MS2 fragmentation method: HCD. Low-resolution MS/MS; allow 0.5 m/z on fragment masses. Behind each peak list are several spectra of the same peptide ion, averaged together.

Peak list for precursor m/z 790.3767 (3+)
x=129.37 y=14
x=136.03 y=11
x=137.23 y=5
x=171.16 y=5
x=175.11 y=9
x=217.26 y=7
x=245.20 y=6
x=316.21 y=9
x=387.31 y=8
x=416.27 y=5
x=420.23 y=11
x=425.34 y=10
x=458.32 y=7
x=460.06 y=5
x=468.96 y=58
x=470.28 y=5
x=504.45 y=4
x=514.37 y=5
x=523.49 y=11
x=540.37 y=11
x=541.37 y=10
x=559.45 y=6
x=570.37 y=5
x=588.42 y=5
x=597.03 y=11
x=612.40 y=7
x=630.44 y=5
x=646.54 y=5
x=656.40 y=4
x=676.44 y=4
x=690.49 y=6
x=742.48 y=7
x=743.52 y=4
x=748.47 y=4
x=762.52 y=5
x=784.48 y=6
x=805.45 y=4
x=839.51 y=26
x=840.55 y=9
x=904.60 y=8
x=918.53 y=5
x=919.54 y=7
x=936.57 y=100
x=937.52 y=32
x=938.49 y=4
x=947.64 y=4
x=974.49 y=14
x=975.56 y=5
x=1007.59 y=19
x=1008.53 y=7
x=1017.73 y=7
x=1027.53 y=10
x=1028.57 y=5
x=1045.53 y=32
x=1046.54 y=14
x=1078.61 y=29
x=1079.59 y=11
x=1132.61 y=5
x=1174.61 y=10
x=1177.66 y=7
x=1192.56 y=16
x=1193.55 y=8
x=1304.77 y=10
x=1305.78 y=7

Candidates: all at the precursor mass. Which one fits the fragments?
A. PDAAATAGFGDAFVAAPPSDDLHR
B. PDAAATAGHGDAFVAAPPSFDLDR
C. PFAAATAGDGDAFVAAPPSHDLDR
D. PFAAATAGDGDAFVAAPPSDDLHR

Chosen: D (PFAAATAGDGDAFVAAPPSDDLHR).

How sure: almost certain
Fragment assignments: y1 = 175.11 | a2 = 217.26 | b2 = 245.20 | b3 = 316.21 | b4 = 387.31 | y7++ = 420.23 | y3 = 425.34 | b5 = 458.32 | y8++ = 468.96 | b12-H2O++ = 514.37 | b12++ or y15+++ = 523.49 | y4 = 540.37 | b6 = 559.45 | b13++ = 597.03 | b7-H2O = 612.40 | b7 = 630.44 | b14++ = 646.54 | y6 = 742.48 | y6 M+1 = 743.52 | b18-H2O++ = 805.45 | y7 = 839.51 | y7 M+1 = 840.55 | y8-H2O = 918.53 | y8-NH3 = 919.54 | y8 = 936.57 | y8 M+1 = 937.52 | y19-H2O++ = 947.64 | b11 = 974.49 | b11 M+1 = 975.56 | y9 = 1007.59 | y9 M+1 = 1008.53 | y21++ or b12-H2O = 1027.53 | b12 = 1045.53 | b12 M+1 = 1046.54 | y10 = 1078.61 | y10 M+1 = 1079.59 | b13-H2O = 1174.61 | y11 = 1177.66 | b13 = 1192.56 | b13 M+1 = 1193.55